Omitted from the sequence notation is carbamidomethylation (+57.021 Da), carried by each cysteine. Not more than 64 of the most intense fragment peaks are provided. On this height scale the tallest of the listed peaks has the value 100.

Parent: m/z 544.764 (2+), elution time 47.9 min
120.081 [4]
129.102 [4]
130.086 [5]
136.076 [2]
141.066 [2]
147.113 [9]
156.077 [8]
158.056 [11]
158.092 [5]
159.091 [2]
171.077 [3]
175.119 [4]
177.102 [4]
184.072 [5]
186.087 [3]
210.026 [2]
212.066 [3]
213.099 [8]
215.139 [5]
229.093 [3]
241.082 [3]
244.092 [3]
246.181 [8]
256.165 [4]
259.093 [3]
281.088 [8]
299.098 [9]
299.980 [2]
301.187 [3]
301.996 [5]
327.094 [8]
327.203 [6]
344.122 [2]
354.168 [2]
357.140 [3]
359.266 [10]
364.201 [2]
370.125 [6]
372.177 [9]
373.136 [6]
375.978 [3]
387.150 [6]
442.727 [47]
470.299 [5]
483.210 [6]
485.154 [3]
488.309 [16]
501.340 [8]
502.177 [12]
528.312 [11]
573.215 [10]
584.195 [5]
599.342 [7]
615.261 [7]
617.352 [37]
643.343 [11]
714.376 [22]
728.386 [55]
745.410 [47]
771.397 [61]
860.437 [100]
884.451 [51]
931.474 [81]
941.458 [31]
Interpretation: (+43.01)-NADQEELVK
Conf.: 85%
Matched intensity: 55% | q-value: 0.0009
Ions assigned: [(129.102, "y1-H2O"), (130.086, "y1-NH3"), (147.113, "y1"), (158.056, "b1"), (212.066, "b2-NH3"), (229.093, "b2"), (241.082, "int(EE-H2O)"), (244.092, "int(DQ)"), (246.181, "y2"), (259.093, "int(EE)"), (327.094, "b3-NH3"), (344.122, "b3"), (354.168, "int(EEL-H2O)"), (359.266, "y3"), (364.201, "y6-H2O++"), (372.177, "int(EEL)"), (373.136, "int(DQE)"), (387.150, "int(QEE)"), (470.299, "y4-H2O"), (488.309, "y4"), (502.177, "int(DQEE)"), (584.195, "b5-NH3"), (599.342, "y5-H2O"), (617.352, "y5"), (728.386, "y6-NH3"), (745.410, "y6"), (860.437, "y7"), (931.474, "y8")]

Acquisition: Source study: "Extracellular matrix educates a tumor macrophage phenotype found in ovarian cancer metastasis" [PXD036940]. Sampled organism(s): Homo sapiens. The sample: clinical group: ovarian cancer metastasis; extract: ECM enrichment, urea solubilization, trypsin digest. The proteins had been digested by trypsin. Spectra were acquired on Q Exactive.